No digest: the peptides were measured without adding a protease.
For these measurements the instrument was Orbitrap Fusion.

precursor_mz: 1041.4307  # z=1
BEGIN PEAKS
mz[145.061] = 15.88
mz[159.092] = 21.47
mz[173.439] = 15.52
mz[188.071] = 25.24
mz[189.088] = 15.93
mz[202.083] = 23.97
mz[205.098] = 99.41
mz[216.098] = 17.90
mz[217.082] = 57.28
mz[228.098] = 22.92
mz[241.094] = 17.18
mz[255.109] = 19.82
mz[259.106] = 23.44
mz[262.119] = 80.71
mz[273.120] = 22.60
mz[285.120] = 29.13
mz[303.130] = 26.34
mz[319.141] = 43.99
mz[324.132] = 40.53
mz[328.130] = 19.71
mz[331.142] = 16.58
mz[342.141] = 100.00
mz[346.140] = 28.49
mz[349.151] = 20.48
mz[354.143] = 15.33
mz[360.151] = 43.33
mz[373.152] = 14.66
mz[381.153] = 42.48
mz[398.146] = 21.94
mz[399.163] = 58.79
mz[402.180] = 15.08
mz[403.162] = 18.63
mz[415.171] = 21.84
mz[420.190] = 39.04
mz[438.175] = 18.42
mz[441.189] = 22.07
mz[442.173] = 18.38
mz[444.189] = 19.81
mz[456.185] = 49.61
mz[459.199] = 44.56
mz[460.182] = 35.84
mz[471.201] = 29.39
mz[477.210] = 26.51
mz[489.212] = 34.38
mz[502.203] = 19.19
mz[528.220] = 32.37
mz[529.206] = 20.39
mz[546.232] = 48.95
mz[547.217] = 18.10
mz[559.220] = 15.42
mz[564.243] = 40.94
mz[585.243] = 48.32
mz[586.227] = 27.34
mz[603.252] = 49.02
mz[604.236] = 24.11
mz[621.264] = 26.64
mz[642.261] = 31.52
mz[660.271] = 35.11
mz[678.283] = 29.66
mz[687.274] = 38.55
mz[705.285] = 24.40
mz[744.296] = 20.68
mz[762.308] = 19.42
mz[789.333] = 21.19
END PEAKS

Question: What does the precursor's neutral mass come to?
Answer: Computed: 1040.423 Da. Method: (m/z − 1.00728) × 1.

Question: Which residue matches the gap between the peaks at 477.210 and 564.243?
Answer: The distance between the peaks is 87.033, which fits the residue mass of serine (S), 87.032.

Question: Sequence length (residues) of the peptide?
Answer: 11 residues in total.

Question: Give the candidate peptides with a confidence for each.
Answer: SEFGGSGTGGW 99%

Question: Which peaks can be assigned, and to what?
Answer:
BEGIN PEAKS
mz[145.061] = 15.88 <n/a>
mz[159.092] = 21.47 <imm. W>
mz[173.439] = 15.52 <n/a>
mz[188.071] = 25.24 <n/a>
mz[189.088] = 15.93 <a2>
mz[202.083] = 23.97 <internal GGS>
mz[205.098] = 99.41 <y1>
mz[216.098] = 17.90 <internal GTG>
mz[217.082] = 57.28 <b2>
mz[228.098] = 22.92 <n/a>
mz[241.094] = 17.18 <n/a>
mz[255.109] = 19.82 <n/a>
mz[259.106] = 23.44 <internal GGSG>
mz[262.119] = 80.71 <y2>
mz[273.120] = 22.60 <internal GTGG>
mz[285.120] = 29.13 <n/a>
mz[303.130] = 26.34 <internal GSGT>
mz[319.141] = 43.99 <y3>
mz[324.132] = 40.53 <n/a>
mz[328.130] = 19.71 <n/a>
mz[331.142] = 16.58 <n/a>
mz[342.141] = 100.00 <n/a>
mz[346.140] = 28.49 <n/a>
mz[349.151] = 20.48 <internal FGGS>
mz[354.143] = 15.33 <n/a>
mz[360.151] = 43.33 <n/a>
mz[373.152] = 14.66 <n/a>
mz[381.153] = 42.48 <n/a>
mz[398.146] = 21.94 <n/a>
mz[399.163] = 58.79 <n/a>
mz[402.180] = 15.08 <y4-H2O>
mz[403.162] = 18.63 <n/a>
mz[415.171] = 21.84 <n/a>
mz[420.190] = 39.04 <y4>
mz[438.175] = 18.42 <n/a>
mz[441.189] = 22.07 <n/a>
mz[442.173] = 18.38 <n/a>
mz[444.189] = 19.81 <n/a>
mz[456.185] = 49.61 <n/a>
mz[459.199] = 44.56 <y5-H2O>
mz[460.182] = 35.84 <b5-H2O>
mz[471.201] = 29.39 <n/a>
mz[477.210] = 26.51 <y5>
mz[489.212] = 34.38 <n/a>
mz[502.203] = 19.19 <n/a>
mz[528.220] = 32.37 <n/a>
mz[529.206] = 20.39 <n/a>
mz[546.232] = 48.95 <y6-H2O>
mz[547.217] = 18.10 <b6-H2O>
mz[559.220] = 15.42 <n/a>
mz[564.243] = 40.94 <y6>
mz[585.243] = 48.32 <n/a>
mz[586.227] = 27.34 <n/a>
mz[603.252] = 49.02 <y7-H2O>
mz[604.236] = 24.11 <b7-H2O>
mz[621.264] = 26.64 <y7>
mz[642.261] = 31.52 <n/a>
mz[660.271] = 35.11 <y8-H2O>
mz[678.283] = 29.66 <y8>
mz[687.274] = 38.55 <n/a>
mz[705.285] = 24.40 <b8-H2O>
mz[744.296] = 20.68 <n/a>
mz[762.308] = 19.42 <b9-H2O>
mz[789.333] = 21.19 <n/a>
END PEAKS

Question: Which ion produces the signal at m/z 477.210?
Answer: The ion y5 gives the peak at m/z 477.210; it corresponds to the last 5 residues (GTGGW), charge 1+.

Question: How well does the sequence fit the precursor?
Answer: Error +3.3 ppm vs. calculated m/z 1041.4272.

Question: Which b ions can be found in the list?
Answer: b2.

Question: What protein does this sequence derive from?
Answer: Actin-related protein 2/3 complex subunit 1A (ARPC1A, Q92747), residues 196 to 206.